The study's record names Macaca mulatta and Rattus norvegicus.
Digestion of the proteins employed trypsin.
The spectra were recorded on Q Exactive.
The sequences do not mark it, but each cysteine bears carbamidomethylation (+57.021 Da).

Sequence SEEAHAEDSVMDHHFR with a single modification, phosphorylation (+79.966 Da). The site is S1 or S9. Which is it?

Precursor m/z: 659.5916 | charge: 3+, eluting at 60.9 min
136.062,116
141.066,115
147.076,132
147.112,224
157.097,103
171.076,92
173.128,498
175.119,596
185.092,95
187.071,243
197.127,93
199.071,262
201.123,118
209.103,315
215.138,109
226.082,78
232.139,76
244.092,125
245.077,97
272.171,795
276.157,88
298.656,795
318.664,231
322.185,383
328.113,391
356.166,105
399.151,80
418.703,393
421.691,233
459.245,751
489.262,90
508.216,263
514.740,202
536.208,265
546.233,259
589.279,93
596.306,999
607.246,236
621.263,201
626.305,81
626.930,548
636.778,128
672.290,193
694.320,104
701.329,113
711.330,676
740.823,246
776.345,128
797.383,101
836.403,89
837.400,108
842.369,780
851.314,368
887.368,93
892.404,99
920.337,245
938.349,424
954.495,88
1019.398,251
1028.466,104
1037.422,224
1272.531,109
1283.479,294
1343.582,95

The modification resides on S1; written in full, S[Phospho]EEAHAEDSVMDHHFR. It is S1, and not S9, that fits y8(2+) at 514.740, y11(2+) at 672.290 and y12(2+) at 740.823.

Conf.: confident
Matched peaks: 596.31 = y4 | 298.66 = y4(2+) | 842.37 = y6 | 459.25 = y3 | 711.33 = y5 | 175.12 = y1 | 626.93 = precursor-H3PO4(3+) | 938.35 = b9-H3PO4 | 328.11 = b3-H3PO4 | 322.19 = y2 | 851.31 = b8-H3PO4 | 209.10 = int. AH | 1283.48 = b12-H3PO4 | 536.21 = b5-H3PO4 | 199.07 = b2-H3PO4 | 740.82 = y12(2+) | 607.25 = b6-H3PO4 | 421.69 = y6(2+) | 1037.42 = b10-H3PO4 | 514.74 = y8(2+) | 672.29 = y11(2+) | 636.78 = y10(2+) | 776.35 = y13(2+) | 1272.53 = y10 | 356.17 = y5(2+) | 1028.47 = y8 | 245.08 = int. ED | 1343.58 = y11 | 399.15 = b4-H3PO4